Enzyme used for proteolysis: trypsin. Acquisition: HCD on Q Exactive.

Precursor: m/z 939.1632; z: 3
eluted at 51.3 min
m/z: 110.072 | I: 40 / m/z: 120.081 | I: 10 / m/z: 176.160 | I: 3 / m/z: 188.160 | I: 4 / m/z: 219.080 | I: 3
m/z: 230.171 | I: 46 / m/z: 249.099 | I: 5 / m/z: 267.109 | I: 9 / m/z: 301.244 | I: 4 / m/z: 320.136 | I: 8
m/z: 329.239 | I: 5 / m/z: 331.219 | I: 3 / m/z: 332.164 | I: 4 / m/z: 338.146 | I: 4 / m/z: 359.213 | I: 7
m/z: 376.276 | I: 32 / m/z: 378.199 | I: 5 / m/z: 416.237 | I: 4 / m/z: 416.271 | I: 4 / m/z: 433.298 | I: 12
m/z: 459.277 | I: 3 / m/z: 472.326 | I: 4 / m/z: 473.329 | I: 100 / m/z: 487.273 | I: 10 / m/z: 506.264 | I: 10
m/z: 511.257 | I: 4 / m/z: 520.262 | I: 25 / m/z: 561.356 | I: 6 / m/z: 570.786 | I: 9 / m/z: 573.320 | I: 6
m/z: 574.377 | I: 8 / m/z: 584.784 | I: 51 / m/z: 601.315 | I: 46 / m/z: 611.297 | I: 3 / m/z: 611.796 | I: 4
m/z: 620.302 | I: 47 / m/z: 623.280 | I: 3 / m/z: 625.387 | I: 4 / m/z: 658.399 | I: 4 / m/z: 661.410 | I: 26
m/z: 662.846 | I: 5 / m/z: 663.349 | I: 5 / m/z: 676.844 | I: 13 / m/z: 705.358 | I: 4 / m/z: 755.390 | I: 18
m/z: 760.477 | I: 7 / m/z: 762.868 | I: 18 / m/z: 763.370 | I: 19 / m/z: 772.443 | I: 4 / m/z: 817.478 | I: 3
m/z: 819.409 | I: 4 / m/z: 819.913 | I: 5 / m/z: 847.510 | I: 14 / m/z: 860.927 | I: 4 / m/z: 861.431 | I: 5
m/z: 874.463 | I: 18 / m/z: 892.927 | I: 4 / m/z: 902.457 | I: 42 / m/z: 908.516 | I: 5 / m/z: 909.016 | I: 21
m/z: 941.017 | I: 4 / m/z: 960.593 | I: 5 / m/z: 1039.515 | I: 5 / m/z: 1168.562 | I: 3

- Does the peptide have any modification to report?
  Reportable modification: yes; a TMT 6/10/11-plex tag on the N-terminus, oxidation on M15 and a TMT 6/10/11-plex tag on K23.

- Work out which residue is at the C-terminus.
  It is lysine (K).

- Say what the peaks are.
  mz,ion
376.276,y1
473.329,y2
574.377,y3
661.410,y4
760.477,y5
847.510,y6
960.593,y7
359.213,b1
416.237,b2
487.273,b3
601.315,b4
755.390,b6
902.457,b7
1039.515,b8
520.262,b8^2+
1168.562,b9
584.784,b9^2+
620.302,b10^2+
676.844,b11^2+
705.358,b12^2+
762.868,b13^2+
819.409,b14^2+
892.927,b15^2+
511.257,b8-H2O^2+
611.297,b10-H2O^2+
331.219,a1
459.277,a3
573.320,a4
874.463,a7
219.080,internal-M(+15.99)A
249.099,internal-HE-H2O
267.109,internal-HE
320.136,internal-HEA-H2O
332.164,internal-IM(+15.99)A
338.146,internal-HEA
110.072,Imm-H
120.081,Imm-F
230.171,cleaved tag
611.796,b10-H2O^2+ M+1
763.370,b13^2+ M+1
819.913,b14^2+ M+1

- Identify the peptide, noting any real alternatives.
  (+229.16)-EGANPGFHEAIGDIM(+15.99)ALSVSTPK(+229.16) 0.99